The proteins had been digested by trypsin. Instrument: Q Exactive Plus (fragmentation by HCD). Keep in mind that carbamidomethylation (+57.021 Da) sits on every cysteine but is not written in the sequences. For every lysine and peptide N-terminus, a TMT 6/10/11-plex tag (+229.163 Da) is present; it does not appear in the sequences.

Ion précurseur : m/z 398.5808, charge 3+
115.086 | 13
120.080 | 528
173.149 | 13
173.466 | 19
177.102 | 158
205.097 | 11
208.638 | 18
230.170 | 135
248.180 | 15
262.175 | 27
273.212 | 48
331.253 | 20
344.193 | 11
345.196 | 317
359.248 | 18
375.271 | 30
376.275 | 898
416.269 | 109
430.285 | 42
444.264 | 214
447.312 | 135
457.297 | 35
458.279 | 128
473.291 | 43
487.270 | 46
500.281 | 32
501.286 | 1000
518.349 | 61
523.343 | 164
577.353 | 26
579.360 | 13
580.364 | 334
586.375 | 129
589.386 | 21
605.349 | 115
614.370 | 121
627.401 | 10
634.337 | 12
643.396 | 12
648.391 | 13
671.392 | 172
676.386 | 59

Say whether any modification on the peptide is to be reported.
No modifications to list.

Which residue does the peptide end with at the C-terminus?
It is lysine (K).

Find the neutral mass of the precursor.
Evaluating 3 × (m/z − 1.00728) gives 1192.721 Da.

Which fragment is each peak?
120.080: F immonium
177.102: int. GF-CO
205.097: int. GF
230.170: intact tag
262.175: y2++
345.196: b1
359.248: y1-NH3
376.275: y1
416.269: a2
444.264: b2
473.291: a3
501.286: b3
523.343: y2
580.364: y3
586.375: a4
614.370: b4
643.396: a5
671.392: b5

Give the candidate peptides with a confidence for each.
DVGLGFK [firm]